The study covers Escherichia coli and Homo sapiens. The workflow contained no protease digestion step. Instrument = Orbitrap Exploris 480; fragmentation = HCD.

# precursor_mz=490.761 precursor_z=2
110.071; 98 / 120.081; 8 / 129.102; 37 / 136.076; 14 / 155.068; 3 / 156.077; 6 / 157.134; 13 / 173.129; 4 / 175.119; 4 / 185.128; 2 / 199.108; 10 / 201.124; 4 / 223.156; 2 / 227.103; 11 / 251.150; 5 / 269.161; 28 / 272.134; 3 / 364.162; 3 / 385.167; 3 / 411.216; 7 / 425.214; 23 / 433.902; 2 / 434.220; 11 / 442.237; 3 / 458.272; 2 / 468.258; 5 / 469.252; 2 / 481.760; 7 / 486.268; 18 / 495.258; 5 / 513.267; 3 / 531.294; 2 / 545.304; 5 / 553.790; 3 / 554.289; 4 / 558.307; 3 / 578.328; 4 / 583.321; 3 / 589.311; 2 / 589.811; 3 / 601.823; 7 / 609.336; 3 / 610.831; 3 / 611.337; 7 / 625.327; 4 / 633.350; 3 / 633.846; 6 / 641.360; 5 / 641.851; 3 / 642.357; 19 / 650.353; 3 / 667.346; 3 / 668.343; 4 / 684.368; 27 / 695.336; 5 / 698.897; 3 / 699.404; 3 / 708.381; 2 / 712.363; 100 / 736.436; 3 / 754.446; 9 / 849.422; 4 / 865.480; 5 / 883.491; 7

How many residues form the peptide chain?
Length: 8 residues.

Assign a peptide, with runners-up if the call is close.
RDLTPEHL
Confidence in the match: 99%

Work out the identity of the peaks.
y2 = 269.161, y4 = 495.258, b2 = 272.134, b4 = 486.268, b5 = 583.321, b6 = 712.363, b7 = 849.422, b7^2 = 425.214, y2-H2O = 251.150, b4-H2O = 468.258, b6-NH3 = 695.336, a4 = 458.272, a6 = 684.368, parent-H2O^2 = 481.760, int(TP) = 199.108, int(PE) = 227.103, int(PEH) = 364.162, Imm-H = 110.071

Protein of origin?
m7GpppX diphosphatase (DCPS, Q96C86, Homo sapiens), residues 231 to 238.